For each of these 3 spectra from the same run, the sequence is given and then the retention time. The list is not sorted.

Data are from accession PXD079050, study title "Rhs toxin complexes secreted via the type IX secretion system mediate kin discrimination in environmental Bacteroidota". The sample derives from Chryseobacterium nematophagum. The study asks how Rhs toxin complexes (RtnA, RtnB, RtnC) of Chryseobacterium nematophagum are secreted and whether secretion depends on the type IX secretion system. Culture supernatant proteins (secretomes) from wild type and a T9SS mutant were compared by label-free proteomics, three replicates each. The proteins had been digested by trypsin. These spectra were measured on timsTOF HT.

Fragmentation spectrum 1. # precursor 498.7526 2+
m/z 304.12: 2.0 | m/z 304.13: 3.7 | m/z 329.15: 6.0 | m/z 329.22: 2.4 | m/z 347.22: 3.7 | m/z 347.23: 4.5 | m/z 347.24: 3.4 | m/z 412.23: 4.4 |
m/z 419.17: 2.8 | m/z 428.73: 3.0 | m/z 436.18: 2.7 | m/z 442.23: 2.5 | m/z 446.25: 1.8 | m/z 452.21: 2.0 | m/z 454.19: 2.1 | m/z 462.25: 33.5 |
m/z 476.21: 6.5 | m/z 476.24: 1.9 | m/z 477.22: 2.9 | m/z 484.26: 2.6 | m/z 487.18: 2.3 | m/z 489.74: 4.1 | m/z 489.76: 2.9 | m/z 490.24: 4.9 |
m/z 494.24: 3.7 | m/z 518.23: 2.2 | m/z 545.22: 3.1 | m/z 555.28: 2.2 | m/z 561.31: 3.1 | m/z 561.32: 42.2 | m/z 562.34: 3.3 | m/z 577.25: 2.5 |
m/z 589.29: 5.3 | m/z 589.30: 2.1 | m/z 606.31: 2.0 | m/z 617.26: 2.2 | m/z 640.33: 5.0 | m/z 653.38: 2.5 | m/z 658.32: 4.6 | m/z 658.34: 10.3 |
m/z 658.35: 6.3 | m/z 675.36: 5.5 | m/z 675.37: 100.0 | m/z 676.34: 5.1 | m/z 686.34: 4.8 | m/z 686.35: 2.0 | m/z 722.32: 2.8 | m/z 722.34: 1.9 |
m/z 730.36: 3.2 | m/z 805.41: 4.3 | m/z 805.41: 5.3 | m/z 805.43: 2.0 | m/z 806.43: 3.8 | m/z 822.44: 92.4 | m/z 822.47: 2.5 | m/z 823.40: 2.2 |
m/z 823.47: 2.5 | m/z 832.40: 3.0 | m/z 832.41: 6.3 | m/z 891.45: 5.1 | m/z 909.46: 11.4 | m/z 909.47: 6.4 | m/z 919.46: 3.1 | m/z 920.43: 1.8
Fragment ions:
347.23 → y3 +LSK
462.25 → y4 +D
561.32 → y5 +V
675.37 → y6 +N
822.44 → y7 +F
909.46 → y8 +S
436.18 → b4
329.22 → y3-H2O
658.34 → y6-NH3
805.41 → y7-NH3
891.45 → y8-H2O
304.13 → b3-H2O
518.23 → b5-NH3
489.74 → precursor-H2O^2
490.24 → precursor-NH3^2
329.15 → internal-NVD
442.23 → internal-NVDL
476.21 → internal-FNVD
Candidate: SSFNVDLSK [99%]
RT (min): 31.2

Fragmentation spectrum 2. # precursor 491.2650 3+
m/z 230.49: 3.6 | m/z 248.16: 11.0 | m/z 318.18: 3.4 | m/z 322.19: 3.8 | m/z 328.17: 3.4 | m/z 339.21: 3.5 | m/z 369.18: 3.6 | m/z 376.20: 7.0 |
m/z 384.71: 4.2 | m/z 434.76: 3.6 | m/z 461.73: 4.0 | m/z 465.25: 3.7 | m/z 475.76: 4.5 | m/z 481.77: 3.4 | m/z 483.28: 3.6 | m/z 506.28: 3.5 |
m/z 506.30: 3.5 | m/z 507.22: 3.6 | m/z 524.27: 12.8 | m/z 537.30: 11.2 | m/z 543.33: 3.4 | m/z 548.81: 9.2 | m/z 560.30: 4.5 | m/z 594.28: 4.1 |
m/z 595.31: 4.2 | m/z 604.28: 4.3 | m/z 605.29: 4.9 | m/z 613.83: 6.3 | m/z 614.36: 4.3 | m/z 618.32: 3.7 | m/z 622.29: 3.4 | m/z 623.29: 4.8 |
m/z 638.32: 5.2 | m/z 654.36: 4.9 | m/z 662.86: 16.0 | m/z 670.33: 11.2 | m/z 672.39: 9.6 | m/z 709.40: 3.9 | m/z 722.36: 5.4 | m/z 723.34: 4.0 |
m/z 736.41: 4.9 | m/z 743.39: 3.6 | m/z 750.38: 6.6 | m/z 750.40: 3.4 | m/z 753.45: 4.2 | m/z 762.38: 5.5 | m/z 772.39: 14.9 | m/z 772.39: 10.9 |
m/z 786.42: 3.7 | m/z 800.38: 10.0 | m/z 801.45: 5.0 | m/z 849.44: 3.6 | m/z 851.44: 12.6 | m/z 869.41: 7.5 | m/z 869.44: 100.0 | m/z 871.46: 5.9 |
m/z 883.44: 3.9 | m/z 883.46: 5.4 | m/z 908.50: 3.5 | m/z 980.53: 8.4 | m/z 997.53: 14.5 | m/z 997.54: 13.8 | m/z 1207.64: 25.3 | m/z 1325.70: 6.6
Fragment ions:
248.16 → y2 +TK
524.27 → y4 +FE
772.39 → y6 +TF
869.44 → y7 +P
997.54 → y8 +K
548.81 → y9^2 +V
662.86 → y11^2 +VE
801.45 → b7
1325.70 → b11
851.44 → y7-H2O
1207.64 → y10-H2O
654.36 → y11-NH3^2
723.34 → internal-PTFFET
Candidate: FVEVKPTFFETK [99%]
RT (min): 40.8

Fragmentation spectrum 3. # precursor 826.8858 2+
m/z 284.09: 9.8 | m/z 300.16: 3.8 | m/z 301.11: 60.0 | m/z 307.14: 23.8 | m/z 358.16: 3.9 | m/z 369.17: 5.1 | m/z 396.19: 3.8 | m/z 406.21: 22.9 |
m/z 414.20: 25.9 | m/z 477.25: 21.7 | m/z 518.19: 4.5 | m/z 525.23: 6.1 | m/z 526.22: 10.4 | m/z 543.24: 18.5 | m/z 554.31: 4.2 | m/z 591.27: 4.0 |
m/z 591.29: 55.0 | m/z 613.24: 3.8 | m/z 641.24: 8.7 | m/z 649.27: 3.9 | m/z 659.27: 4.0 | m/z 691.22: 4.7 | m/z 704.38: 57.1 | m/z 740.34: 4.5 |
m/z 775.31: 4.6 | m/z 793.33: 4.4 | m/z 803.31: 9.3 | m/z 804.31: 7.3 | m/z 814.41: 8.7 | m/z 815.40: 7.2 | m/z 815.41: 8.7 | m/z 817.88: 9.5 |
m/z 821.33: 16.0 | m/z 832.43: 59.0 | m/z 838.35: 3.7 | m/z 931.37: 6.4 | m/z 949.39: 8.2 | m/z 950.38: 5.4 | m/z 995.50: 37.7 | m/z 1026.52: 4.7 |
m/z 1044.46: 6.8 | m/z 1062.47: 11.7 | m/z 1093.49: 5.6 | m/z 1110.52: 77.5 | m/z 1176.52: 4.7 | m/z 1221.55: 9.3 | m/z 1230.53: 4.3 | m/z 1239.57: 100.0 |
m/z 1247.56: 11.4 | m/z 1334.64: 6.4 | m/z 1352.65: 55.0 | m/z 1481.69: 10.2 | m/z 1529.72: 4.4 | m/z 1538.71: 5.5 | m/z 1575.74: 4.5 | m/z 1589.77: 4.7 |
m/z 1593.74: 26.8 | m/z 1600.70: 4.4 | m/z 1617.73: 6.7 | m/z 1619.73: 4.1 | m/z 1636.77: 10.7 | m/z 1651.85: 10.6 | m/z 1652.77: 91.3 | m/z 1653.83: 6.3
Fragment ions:
307.14 → y2 +C(cam)K
406.21 → y3 +V
477.25 → y4 +A
591.29 → y5 +N
704.38 → y6 +L
832.43 → y7 +Q
995.50 → y8 +Y
1110.52 → y9 +D
1239.57 → y10 +E
1352.65 → y11 +I
1481.69 → y12 +E
1538.71 → y13 +G
301.11 → b3 +NGE
414.20 → b4 +I
543.24 → b5 +E
821.33 → b7 +DY
949.39 → b8 +Q
1062.47 → b9 +L
1176.52 → b10 +N
1247.56 → b11 +A
815.41 → y7-NH3
1093.49 → y9-NH3
1221.55 → y10-H2O
1334.64 → y11-H2O
284.09 → b3-NH3
396.19 → b4-H2O
525.23 → b5-H2O
526.22 → b5-NH3
641.24 → b6-NH3
803.31 → b7-H2O
804.31 → b7-NH3
931.37 → b8-H2O
1044.46 → b9-H2O
1230.53 → b11-NH3
793.33 → a7
817.88 → precursor-H2O^2
1652.77 → precursor
300.16 → internal-GEI
358.16 → internal-IED
Candidate: NGEIEDYQLNAVC(cam)K [99%]
RT (min): 33.0